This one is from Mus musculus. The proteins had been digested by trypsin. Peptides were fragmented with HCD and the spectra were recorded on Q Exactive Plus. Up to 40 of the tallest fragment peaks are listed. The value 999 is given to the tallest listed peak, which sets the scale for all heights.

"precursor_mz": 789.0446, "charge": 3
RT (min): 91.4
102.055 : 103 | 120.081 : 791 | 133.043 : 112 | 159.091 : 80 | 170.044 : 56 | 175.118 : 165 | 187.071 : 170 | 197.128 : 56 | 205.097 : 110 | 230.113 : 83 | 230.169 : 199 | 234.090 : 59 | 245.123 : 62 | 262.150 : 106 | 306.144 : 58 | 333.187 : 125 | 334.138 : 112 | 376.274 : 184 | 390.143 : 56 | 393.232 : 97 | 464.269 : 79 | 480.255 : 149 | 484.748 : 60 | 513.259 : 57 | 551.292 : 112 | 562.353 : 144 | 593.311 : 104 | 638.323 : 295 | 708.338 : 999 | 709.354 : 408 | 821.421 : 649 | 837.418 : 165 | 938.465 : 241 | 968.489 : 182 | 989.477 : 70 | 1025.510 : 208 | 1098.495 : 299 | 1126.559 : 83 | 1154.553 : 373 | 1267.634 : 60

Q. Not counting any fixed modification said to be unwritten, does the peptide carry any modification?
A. Yes - a TMT 6/10/11-plex tag on the N-terminus and carbamidomethylation on C10.

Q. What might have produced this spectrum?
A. [+229.1629]-YAEDIFGEIC[+57.0215]TQASAFASR (confidence 99%)

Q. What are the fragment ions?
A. immonium E 102.055, immonium F 120.081, immonium C(cam) 133.043, y1+ 175.118, GE internal 187.071, FG internal 205.097, TQ internal 230.113, tag ion 230.169, y2-NH3+ 245.123, y2+ 262.150, SAF internal 306.144, y3+ 333.187, FGE internal 334.138, C[+57.0215]TQ internal 390.143, b1+ 393.232, b2+ 464.269, y4+ 480.255, y5+ 551.292, b3+ 593.311, y6+ 638.323, b4+ 708.338, y7+ 709.354, b5+ 821.421, y8+ 837.418, y9+ 938.465, b6+ 968.489, b7+ 1025.510, y10+ 1098.495, a8+ 1126.559, b8+ 1154.553, b9+ 1267.634

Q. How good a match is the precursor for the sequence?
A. Error in ppm: -5.9 (calculated m/z 789.0492).